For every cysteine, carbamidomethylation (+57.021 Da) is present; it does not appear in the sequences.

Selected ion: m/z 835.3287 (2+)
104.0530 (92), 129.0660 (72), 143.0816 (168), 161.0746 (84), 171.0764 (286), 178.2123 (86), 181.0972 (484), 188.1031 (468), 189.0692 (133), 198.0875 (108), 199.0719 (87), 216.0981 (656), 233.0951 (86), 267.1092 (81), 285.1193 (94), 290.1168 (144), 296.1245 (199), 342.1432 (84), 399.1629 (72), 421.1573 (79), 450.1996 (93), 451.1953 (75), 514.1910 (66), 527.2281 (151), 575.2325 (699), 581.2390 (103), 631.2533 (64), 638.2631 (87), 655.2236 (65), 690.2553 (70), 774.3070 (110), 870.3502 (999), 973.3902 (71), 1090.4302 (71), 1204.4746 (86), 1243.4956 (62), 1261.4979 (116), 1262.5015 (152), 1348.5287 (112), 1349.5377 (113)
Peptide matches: not identified
Neutral mass: 1668.643 Da

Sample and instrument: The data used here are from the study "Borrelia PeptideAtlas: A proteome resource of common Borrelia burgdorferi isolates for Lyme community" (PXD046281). Sample: Borreliella burgdorferi. Conditions of this sample: run type: fraction series; strain: B31-5A4; extract: total proteome, high pH reversed-phase fractionation; fraction: fraction 3.